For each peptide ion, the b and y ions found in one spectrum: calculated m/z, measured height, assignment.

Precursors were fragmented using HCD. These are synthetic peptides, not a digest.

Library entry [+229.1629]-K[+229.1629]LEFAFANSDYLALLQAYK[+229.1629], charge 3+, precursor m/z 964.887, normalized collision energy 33
376.276,0.180 <y1>
415.281,0.060 <b3(2+)>
488.815,0.060 <b4(2+)>
524.334,0.150 <b5(2+)>
539.339,0.250 <y2>
587.428,0.040 <b1>
597.868,0.170 <b6(2+)>
610.376,0.320 <y3>
633.387,0.170 <b7(2+)>
690.408,0.150 <b8(2+)>
700.512,0.020 <b2>
733.924,0.070 <b9(2+)>
738.435,0.330 <y4>
791.438,1.000 <b10(2+)>
829.555,0.050 <b3>
849.967,0.020 <y13(2+)>
851.519,0.300 <y5>
872.969,0.500 <b11(2+)>
929.511,0.330 <b12(2+)>
964.603,0.260 <y6>
965.030,0.400 <b13(2+)>
976.623,0.040 <b4>
1021.572,0.060 <b14(2+)>
1035.640,0.180 <y7>
1047.660,0.070 <b5>
1078.114,0.010 <b15(2+)>
1148.724,0.060 <y8>
1194.729,0.070 <b6>
1265.766,0.050 <b7>
1311.787,0.030 <y9>
1379.809,0.030 <b8>
1426.814,0.020 <y10>
1466.841,0.010 <b9>
1581.868,0.060 <b10>
1627.889,0.010 <y12>
1744.931,0.020 <b11>
1858.015,0.010 <b12>
1929.052,0.010 <b13>

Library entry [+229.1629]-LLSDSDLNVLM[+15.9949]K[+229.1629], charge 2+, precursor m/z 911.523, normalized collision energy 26
343.254,0.660 <b1>
376.276,0.420 <y1>
456.338,0.510 <b2>
523.311,0.260 <y2>
543.370,0.170 <b3>
636.395,0.270 <y3>
658.397,1.000 <b4>
735.464,0.090 <y4>
740.400,0.030 <y11(2+)>
745.429,0.090 <b5>
849.507,0.150 <y5>
860.456,0.750 <b6>
962.591,0.400 <y6>
973.540,0.180 <b7>
1087.583,0.160 <b8>
1164.650,0.400 <y8>
1186.652,0.220 <b9>
1279.677,0.060 <y9>
1299.736,0.170 <b10>
1366.708,0.170 <y10>
1446.771,0.070 <b11>
1479.793,0.150 <y11>

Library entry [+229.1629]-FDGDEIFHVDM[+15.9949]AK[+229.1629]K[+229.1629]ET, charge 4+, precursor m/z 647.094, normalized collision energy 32
492.266,0.133 <b2>
511.622,0.667 <y9(3+)>
517.834,0.133 <y5(2+)>
560.645,0.333 <y10(3+)>
591.352,0.267 <y6(2+)>
595.788,0.800 <b8(2+)>
598.339,0.133 <y11(3+)>
606.366,0.067 <y3>
641.353,0.333 <y12(3+)>
645.322,0.267 <b9(2+)>
648.865,1.000 <y7(2+)>
664.314,0.467 <b4>
698.400,0.867 <y8(2+)>
702.835,0.133 <b10(2+)>
766.929,0.467 <y9(2+)>
793.357,0.733 <b5>
840.463,0.200 <y10(2+)>
906.441,0.533 <b6>
1053.509,0.533 <b7>

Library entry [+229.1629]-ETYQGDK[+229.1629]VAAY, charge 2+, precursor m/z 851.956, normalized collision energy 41
182.081,0.040 <y1>
253.118,0.020 <y2>
359.213,0.810 <b1>
460.260,0.620 <b2>
622.330,0.030 <y9(2+)>
623.324,0.400 <b3>
640.848,0.450 <b7(2+)>
690.382,0.200 <b8(2+)>
725.901,0.140 <b9(2+)>
751.382,0.380 <b4>
761.419,0.040 <b10(2+)>
780.482,0.270 <y5>
808.404,0.140 <b5>
895.509,0.040 <y6>
923.431,1.000 <b6>
952.530,0.110 <y7>
1080.589,0.070 <y8>
1243.652,0.030 <y9>
1344.700,0.030 <y10>

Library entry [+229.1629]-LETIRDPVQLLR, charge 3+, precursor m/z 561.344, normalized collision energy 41
175.119,0.570 <y1>
288.203,0.070 <y2>
343.254,0.120 <b1>
363.237,0.030 <y6(2+)>
401.287,0.080 <y3>
421.768,0.160 <b5(2+)>
472.297,0.250 <b2>
479.282,0.530 <b6(2+)>
498.801,0.020 <y8(2+)>
527.808,0.090 <b7(2+)>
529.346,0.220 <y4>
573.345,0.370 <b3>
577.343,0.250 <b8(2+)>
605.867,0.090 <y10(2+)>
628.414,0.110 <y5>
641.372,0.480 <b9(2+)>
670.388,0.050 <y11(2+)>
686.429,0.120 <b4>
697.914,0.110 <b10(2+)>
725.467,1.000 <y6>
754.456,0.070 <b11(2+)>
840.494,0.120 <y7>
842.530,0.010 <b5>
957.557,0.010 <b6>
1153.678,0.020 <b8>
1281.736,0.030 <b9>

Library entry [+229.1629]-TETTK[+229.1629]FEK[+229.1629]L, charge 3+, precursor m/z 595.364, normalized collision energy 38
132.102,0.037 <y1>
331.218,0.622 <b1>
460.260,0.817 <b2>
489.360,1.000 <y2>
510.311,0.549 <b5(2+)>
561.308,0.244 <b3>
561.868,0.293 <y5(2+)>
583.845,0.439 <b6(2+)>
612.392,0.402 <y6(2+)>
618.402,0.500 <y3>
648.366,0.866 <b7(2+)>
662.356,0.146 <b4>
662.916,0.927 <y7(2+)>
727.437,0.805 <y8(2+)>
765.471,0.573 <y4>
1295.725,0.049 <b7>